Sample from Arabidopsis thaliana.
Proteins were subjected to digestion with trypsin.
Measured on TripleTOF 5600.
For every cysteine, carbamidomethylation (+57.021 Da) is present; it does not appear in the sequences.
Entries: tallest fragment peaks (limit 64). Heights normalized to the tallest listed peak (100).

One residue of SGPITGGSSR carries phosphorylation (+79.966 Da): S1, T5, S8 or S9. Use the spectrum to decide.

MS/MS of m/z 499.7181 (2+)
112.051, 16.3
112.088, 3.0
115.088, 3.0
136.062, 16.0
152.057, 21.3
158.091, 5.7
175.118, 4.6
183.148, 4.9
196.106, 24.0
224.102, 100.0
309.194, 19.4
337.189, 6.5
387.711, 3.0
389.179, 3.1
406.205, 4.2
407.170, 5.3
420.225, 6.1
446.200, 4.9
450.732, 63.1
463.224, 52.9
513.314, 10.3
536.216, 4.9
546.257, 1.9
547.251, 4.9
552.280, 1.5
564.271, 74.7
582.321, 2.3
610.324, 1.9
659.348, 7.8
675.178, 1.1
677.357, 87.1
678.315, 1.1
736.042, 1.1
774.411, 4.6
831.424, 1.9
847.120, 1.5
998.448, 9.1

It is S1, and not T5, that fits y6 at 564.271, y7 at 677.357 and y8 at 774.411. Localization to S1 is in line with y5 at 463.224, y6 at 564.271 and y7 at 677.357; localization to S8 is not. The site that agrees with y5 at 463.224, y6 at 564.271 and y7 at 677.357 is S1 and not S9. The location is S1: S(ph)GPITGGSSR.

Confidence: 99%
Peak annotations:
175.118 → y1
406.205 → y4
463.224 → y5
564.271 → y6
677.357 → y7
774.411 → y8
387.711 → y8++
831.424 → y9
536.216 → b5
158.091 → y1-NH3
389.179 → y4-NH3
446.200 → y5-NH3
546.257 → y6-H2O
547.251 → y6-NH3
659.348 → y7-H2O
224.102 → b3-H3PO4
337.189 → b4-H3PO4
552.280 → b7-H3PO4
450.732 → prec-H3PO4++
112.088 → imm(R-NH3)